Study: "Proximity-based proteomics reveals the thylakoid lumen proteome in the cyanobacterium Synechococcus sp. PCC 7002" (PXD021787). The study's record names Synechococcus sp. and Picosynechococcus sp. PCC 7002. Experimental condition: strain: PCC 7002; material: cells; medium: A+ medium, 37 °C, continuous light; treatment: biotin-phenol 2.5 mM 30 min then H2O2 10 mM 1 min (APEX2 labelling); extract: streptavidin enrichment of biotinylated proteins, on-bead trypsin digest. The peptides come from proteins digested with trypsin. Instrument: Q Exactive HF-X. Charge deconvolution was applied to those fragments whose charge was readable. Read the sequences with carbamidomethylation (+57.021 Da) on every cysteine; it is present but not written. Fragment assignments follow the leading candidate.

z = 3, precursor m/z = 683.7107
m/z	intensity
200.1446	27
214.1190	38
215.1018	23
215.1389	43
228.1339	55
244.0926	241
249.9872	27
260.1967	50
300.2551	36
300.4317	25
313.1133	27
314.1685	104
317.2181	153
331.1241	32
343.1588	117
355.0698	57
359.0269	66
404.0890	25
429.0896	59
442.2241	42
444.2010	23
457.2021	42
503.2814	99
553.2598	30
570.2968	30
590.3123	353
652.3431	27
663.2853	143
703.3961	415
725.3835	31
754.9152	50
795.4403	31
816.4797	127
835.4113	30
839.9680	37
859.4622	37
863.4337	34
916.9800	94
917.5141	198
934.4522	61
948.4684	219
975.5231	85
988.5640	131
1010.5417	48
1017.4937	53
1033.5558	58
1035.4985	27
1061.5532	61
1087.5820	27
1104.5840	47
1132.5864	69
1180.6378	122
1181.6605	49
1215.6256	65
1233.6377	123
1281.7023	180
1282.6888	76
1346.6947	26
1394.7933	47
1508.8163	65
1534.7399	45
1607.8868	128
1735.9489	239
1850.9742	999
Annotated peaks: -
Possible peptides: no confident match
Precursor neutral mass: 2048.110 Da